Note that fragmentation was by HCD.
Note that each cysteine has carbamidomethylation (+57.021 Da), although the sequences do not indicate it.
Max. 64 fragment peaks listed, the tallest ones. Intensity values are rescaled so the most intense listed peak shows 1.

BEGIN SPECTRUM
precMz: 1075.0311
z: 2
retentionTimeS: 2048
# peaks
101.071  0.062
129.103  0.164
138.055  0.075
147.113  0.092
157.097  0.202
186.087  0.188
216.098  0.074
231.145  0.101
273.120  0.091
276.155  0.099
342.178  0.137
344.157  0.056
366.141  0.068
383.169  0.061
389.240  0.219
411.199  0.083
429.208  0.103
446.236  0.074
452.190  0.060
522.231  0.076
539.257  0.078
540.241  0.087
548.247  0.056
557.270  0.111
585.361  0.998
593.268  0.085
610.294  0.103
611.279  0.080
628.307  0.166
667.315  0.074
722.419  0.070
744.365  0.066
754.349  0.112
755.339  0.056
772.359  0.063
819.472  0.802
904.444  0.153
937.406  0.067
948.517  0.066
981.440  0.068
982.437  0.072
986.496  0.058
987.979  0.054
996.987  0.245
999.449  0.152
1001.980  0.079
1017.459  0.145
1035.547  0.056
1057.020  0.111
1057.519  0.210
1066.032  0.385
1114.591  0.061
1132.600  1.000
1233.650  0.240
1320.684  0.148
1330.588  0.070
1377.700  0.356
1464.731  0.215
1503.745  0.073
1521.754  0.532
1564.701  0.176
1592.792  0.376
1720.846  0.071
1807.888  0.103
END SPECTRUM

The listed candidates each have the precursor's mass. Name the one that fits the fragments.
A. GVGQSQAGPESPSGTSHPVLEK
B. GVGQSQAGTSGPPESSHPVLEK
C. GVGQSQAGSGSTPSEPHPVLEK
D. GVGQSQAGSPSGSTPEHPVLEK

Candidate C, GVGQSQAGSGSTPSEPHPVLEK. Matched b and y ion counts: 19 for A, 19 for B, 29 for C and 22 for D.

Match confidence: 99%
Fragment ions: 101.07 -> Imm-Q, 129.10 -> a2, 147.11 -> y1, 157.10 -> b2, 186.09 -> int GQ, 216.10 -> int QS, 273.12 -> int GQS, 276.16 -> y2, 342.18 -> b4, 344.16 -> int QSQ, 389.24 -> y3, 411.20 -> b5-H2O, 429.21 -> b5, 539.26 -> b6-H2O, 540.24 -> b6-NH3, 548.25 -> int PSEPH, 557.27 -> b6, 585.36 -> y5, 610.29 -> b7-H2O, 611.28 -> b7-NH3, 628.31 -> b7, 667.32 -> b8-H2O, 722.42 -> y6, 744.37 -> a9, 754.35 -> b9-H2O, 755.34 -> b9-NH3, 772.36 -> b9, 819.47 -> y7, 904.44 -> y18++, 948.52 -> y8, 987.98 -> y20-H2O++, 996.99 -> y20++, 999.45 -> b12-H2O, 1001.98 -> b21++, 1017.46 -> b12, 1035.55 -> y9, 1066.03 -> precursor-H2O++, 1114.59 -> y10-H2O, 1132.60 -> y10, 1233.65 -> y11, 1320.68 -> y12, 1330.59 -> b15, 1377.70 -> y13, 1464.73 -> y14, 1503.75 -> y15-H2O, 1521.75 -> y15, 1564.70 -> b17, 1592.79 -> y16, 1720.85 -> y17, 1807.89 -> y18